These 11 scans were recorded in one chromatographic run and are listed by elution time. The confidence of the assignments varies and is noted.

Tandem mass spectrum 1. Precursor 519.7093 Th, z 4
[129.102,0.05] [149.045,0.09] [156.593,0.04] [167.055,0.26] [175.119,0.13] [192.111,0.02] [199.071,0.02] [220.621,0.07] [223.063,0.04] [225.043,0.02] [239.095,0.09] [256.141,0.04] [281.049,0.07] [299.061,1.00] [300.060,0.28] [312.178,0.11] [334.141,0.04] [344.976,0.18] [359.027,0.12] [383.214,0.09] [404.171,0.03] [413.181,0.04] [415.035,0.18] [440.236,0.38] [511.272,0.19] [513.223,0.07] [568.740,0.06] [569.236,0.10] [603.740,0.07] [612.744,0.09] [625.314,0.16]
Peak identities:
156.593 y2^2
175.119 y1
192.111 y3^2
220.621 y4^2
256.141 y5^2
312.178 y2
334.141 b6^2
383.214 y3
404.171 b8-18^2
413.181 b8^2
440.236 y4
511.272 y5
513.223 y10-98^2
569.236 b11-98^2
612.744 b12-98^2
625.314 y6
Peptide call: GNKHDDGTQS[Phospho]DSENAGAHR (tentative); alternatively GNKHDDGTQSDS[Phospho]ENAGAHR (speculative); alternatively GNKHDDGT[Phospho]QSDSENAGAHR (speculative)
From protein: Centrosomal protein of 170 kDa (CEP170, Q5SW79)
Precursor neutral mass: 2074.808 Da

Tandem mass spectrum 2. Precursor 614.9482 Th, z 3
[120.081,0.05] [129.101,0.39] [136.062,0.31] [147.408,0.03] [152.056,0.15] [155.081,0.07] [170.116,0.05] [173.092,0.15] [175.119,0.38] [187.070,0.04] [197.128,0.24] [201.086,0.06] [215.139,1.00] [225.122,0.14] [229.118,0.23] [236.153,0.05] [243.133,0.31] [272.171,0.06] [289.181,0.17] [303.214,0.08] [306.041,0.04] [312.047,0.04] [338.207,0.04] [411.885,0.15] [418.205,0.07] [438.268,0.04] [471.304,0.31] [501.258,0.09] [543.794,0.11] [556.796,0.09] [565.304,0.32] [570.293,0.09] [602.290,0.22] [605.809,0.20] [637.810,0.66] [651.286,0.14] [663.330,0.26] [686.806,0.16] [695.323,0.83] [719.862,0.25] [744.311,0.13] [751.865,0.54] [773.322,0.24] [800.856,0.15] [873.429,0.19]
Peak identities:
175.119 y1
187.070 int. DA
215.139 a2
225.122 b2-18
229.118 int. ID
236.153 y4^2
243.133 b2
303.214 y2
338.207 b3-18
471.304 y4
501.258 y9-98^2
602.290 y11-98^2
637.810 y12-98^2
651.286 y11^2
686.806 y12^2
695.323 y13-98^2
744.311 y13^2
751.865 y14-98^2
800.856 y14^2
873.429 y8-98
Peptide call: EIIDASDKEGM[Oxidation]S[Phospho]PAKR (firm)
Formula: C72H124N21O31PS
Precursor error: -0.1 ppm
Bond coverage: 7 of 15
From protein: Serine/threonine-protein kinase PRP4 homolog (PRP4K, Q13523)
Precursor neutral mass: 1841.823 Da
Residues whose order the peaks leave open: E1-I2, S6-S12, P13-A14

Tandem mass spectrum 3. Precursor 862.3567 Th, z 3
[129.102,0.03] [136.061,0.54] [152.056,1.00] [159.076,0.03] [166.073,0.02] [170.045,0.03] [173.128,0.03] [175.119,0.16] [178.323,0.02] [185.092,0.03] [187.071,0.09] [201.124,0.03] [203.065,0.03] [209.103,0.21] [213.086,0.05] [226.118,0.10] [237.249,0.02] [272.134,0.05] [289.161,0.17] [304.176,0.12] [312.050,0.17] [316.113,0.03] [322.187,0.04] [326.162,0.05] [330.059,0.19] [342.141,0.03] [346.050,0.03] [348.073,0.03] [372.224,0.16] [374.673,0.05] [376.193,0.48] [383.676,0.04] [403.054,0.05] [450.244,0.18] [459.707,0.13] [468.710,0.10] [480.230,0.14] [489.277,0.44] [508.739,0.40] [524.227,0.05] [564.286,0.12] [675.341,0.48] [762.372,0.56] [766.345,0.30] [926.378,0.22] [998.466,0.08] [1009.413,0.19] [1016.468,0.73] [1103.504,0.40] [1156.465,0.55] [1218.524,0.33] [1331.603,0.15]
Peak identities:
159.076 int. GE-28
173.128 int. LS-28
175.119 y1
187.071 int. GE
201.124 int. LS
203.065 int. SD
209.103 b2
272.134 y2-17
289.161 y2
304.176 b3-18
322.187 b3
326.162 b6^2
374.673 b7-18^2
376.193 y3
383.676 b7^2
450.244 b4
480.230 y9-98^2
489.277 y4
508.739 y10-98^2
564.286 b5
675.341 y6
762.372 y7
766.345 b7
926.378 b8
1009.413 b9-18
1016.468 y10-98
1103.504 y11-98
1156.465 b10
1218.524 y12-98
1331.603 y13-98
Peptide call: HALQNSDC[Carbamidomethyl]TELDSGS[Phospho]QSGELSNR (firm)
Formula: C97H158N33O46PS
Precursor error: -0.6 ppm
Bond coverage: 14 of 22
From protein: Isoform 2 of Caspase recruitment domain-containing protein 19 (CARD19, Q96LW7-2)
Precursor neutral mass: 2584.048 Da
Residues whose order the peaks leave open: H1-A2, T9-E10, L11-Q16, G18-E19

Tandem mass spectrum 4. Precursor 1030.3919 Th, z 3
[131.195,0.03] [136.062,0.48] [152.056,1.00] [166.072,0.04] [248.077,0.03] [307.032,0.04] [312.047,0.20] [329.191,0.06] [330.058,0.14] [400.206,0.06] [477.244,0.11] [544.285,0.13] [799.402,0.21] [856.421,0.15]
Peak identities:
329.191 y3
400.206 y8^2
477.244 y10^2
544.285 y5
799.402 y8
856.421 y9
Peptide call: HC[Carbamidomethyl]DSINSDFGSESGGC[Carbamidomethyl]GDSS[Phospho]PGPSASQGPR (speculative); alternatively HC[Carbamidomethyl]DSINSDFGSESGGC[Carbamidomethyl]GDS[Phospho]SPGPSASQGPR (speculative); alternatively HC[Carbamidomethyl]DSINS[Phospho]DFGSESGGC[Carbamidomethyl]GDSSPGPSASQGPR (speculative); alternatively HC[Carbamidomethyl]DS[Phospho]INSDFGSESGGC[Carbamidomethyl]GDSSPGPSASQGPR (speculative)
Precursor neutral mass: 3088.154 Da

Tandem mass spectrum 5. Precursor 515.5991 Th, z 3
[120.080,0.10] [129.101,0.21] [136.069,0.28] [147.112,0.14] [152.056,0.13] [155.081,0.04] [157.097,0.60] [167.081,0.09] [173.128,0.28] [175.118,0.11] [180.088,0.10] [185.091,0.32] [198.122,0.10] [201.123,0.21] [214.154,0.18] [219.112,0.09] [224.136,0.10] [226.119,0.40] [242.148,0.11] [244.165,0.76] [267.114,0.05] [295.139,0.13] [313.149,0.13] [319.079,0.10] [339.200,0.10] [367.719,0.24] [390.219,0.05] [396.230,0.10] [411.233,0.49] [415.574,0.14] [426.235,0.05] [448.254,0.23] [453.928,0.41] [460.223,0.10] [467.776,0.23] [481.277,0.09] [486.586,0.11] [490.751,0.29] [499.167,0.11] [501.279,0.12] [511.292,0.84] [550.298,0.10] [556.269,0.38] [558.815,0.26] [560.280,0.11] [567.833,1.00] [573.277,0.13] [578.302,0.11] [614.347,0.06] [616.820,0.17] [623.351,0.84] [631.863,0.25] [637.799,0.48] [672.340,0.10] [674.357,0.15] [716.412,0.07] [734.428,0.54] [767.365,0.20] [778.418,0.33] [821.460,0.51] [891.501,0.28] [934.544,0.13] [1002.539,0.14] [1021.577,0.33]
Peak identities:
129.101 y1-18
147.112 y1
157.097 a2
167.081 b2-18
173.128 int. LS-28
185.091 b2
198.122 int. PQ-28
201.123 int. LS
214.154 int. QL-28
226.119 int. PQ
242.148 int. QL
244.165 y2
295.139 b3-18
313.149 b3
339.200 int. PQL
367.719 y7-98^2
411.233 y8-98^2
426.235 b4
460.223 y8^2
467.776 y9-98^2
481.277 y5-98
486.586 y13^3
511.292 y10-98^2
558.815 b11-18^2
560.280 y10^2
567.833 y11-98^2
616.820 y11^2
631.863 y12-98^2
672.340 y12-17^2
734.428 y7-98
821.460 y8-98
934.544 y9-98
1021.577 y10-98
Peptide call: SPQLSLSPRPAS[Phospho]PK (firm)
Formula: C64H110N19O23P
Precursor error: -0.3 ppm
Bond coverage: 7 of 13
From protein: Protein Wiz (WIZ, O95785)
Precursor neutral mass: 1543.775 Da
Residues whose order the peaks leave open: S5-L6, S7-S12

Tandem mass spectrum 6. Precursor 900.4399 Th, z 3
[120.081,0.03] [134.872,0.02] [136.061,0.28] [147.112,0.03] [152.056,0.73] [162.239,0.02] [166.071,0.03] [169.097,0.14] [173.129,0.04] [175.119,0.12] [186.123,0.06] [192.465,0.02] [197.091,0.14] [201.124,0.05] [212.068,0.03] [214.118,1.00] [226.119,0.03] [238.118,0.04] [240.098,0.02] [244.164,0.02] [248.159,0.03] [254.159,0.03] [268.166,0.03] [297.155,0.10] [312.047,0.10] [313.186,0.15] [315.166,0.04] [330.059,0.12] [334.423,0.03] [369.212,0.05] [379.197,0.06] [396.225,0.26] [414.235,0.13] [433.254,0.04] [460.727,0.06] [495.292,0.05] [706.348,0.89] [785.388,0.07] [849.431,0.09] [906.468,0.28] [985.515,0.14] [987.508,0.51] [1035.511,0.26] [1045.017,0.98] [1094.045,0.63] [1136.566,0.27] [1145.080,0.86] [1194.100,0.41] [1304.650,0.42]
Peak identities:
120.081 immonium F
169.097 int. PA
173.129 int. VT-28
175.119 y1
186.123 a2
197.091 b2-17
201.124 int. VT
214.118 b2
254.159 int. RP
268.166 int. VPA
297.155 int. NVT-18
313.186 b3
315.166 int. NVT
369.212 int. TVPA
396.225 b4-18
414.235 b4
433.254 int. YIR
495.292 b5-18
706.348 y6
849.431 y16-98^2
906.468 y8
987.508 y18-98^2
1035.511 y9
1045.017 y19-98^2
1136.566 y10
1145.080 y21-98^2
1304.650 y12
Peptide call: VNVTVDYIRPAS[Phospho]PATETVPAFSER (firm)
Formula: C116H184N31O41P
Precursor error: -0.9 ppm
Bond coverage: 9 of 23
From protein: Staphylococcal nuclease domain-containing protein 1 (SND1, Q7KZF4)
Precursor neutral mass: 2698.298 Da
Residues whose order the peaks leave open: V1-N2, V5-S12, P13-A14, T17-V18, P19-E23

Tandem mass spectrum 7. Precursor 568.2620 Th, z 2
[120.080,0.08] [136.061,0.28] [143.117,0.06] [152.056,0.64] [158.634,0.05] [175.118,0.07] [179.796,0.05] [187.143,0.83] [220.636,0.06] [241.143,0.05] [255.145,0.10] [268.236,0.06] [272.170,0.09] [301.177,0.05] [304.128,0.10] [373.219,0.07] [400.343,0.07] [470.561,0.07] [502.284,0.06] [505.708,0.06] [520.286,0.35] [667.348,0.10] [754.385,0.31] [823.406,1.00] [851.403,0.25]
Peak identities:
120.080 immonium F
175.118 y1
187.143 a2
255.145 y2-17
272.170 y2
373.219 y3
520.286 y4
667.348 y5
754.385 y6
823.406 y7-98
Peptide call: TLS[Phospho]SFFTPR (good)
Formula: C49H75N12O17P
Precursor error: -1.4 ppm
Bond coverage: 6 of 8
From protein: DNA ligase 1 (LIG1, P18858)
Precursor neutral mass: 1134.509 Da
Residues whose order the peaks leave open: T1-S3

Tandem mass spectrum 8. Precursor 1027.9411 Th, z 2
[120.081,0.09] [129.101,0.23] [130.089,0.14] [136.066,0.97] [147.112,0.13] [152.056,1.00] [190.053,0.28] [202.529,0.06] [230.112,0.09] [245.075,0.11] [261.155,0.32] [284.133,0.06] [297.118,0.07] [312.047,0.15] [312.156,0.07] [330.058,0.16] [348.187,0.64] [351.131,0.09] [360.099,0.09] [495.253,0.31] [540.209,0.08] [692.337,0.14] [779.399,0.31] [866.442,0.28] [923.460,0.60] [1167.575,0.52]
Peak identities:
120.081 immonium F
129.101 y1-18
147.112 y1
245.075 int. DE
261.155 y3
312.156 b3-18
348.187 y4
495.253 y5
692.337 y15-98^2
779.399 y9
866.442 y10
923.460 y11
1167.575 y13
Peptide call: LTDEDFS[Phospho]PFGSGGGLFSGGK (good)
Formula: C88H128N21O34P
Precursor error: +0.3 ppm
Bond coverage: 8 of 19
Precursor neutral mass: 2053.868 Da
Residues whose order the peaks leave open: L1-S7, P8-F9, G12-L15

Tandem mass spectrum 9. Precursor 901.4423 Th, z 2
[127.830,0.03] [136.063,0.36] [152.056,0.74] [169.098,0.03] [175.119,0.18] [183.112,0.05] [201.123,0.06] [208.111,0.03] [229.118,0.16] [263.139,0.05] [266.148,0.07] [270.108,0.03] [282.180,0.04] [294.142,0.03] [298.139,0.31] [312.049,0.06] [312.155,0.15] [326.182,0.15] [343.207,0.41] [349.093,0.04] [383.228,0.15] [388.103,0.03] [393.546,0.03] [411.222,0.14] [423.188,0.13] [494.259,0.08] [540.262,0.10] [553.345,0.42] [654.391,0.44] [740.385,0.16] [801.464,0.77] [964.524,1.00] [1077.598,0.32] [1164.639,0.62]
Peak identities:
169.098 int. PA
175.119 y1
201.123 a2
229.118 b2
282.180 int. IPA
298.139 b3-98
326.182 y3-17
343.207 y3
411.222 b4-98
540.262 b5-98
553.345 y5
654.391 y6
740.385 b7-98
801.464 y7
964.524 y8
1077.598 y9
1164.639 y10
Peptide call: VES[Phospho]LESLYFTPIPAR (firm)
Formula: C80H125N18O27P
Precursor error: +0.1 ppm
Bond coverage: 9 of 14
From protein: Nuclear mitotic apparatus protein 1 (NUMA1, Q14980)
Precursor neutral mass: 1800.870 Da
Residues whose order the peaks leave open: V1-E2, S3-E5, P11-I12, P13-A14

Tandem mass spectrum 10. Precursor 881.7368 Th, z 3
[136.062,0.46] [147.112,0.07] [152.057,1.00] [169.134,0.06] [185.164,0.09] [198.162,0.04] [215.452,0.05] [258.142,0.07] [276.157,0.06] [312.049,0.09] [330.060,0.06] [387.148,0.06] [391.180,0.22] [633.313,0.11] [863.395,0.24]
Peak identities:
147.112 y1
185.164 a2
258.142 y2-18
276.157 y2
387.148 int. PSSD
391.180 y3
633.313 y5
863.395 y7
Peptide call: LVGSGFPLPSSDLDDS[Phospho]LTEEIDEK (speculative); alternatively LVGSGFPLPS[Phospho]SDLDDSLTEEIDEK (speculative); alternatively LVGS[Phospho]GFPLPSSDLDDSLTEEIDEK (speculative); alternatively LVGSGFPLPSS[Phospho]DLDDSLTEEIDEK (speculative)
Precursor neutral mass: 2642.189 Da

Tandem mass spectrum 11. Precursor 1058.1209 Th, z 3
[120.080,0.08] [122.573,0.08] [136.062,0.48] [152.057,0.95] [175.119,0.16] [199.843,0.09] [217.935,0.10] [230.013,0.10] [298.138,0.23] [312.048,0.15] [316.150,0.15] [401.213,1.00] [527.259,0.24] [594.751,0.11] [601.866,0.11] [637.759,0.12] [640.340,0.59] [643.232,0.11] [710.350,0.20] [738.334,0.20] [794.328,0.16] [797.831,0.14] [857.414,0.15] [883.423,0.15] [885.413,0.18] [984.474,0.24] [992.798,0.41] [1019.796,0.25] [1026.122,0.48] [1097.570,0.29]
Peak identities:
120.080 immonium F
175.119 y1
298.138 b3-18
316.150 b3
401.213 y3
527.259 y5-98
637.759 y11-98^2
640.340 y6-98
643.232 y10^2
710.350 a7
738.334 b7
857.414 a8
883.423 y8-98
885.413 b8
984.474 b9
1097.570 b10
Peptide call: DSLLDGHFVLATLSDTDSHS[Phospho]QDLGS[Phospho]PER (tentative); alternatively DSLLDGHFVLATLSDTDS[Phospho]HSQDLGS[Phospho]PER (speculative); alternatively DSLLDGHFVLATLS[Phospho]DTDSHSQDLGS[Phospho]PER (speculative)
From protein: Cell cycle checkpoint control protein RAD9A (RAD9A, Q99638)
Precursor neutral mass: 3171.341 Da

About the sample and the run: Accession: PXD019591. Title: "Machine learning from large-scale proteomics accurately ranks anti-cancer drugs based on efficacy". The biological source of the sample is Homo sapiens. The sample: material: cancer cell line. Proteolysis was carried out with trypsin. Recorded on Q Exactive Plus.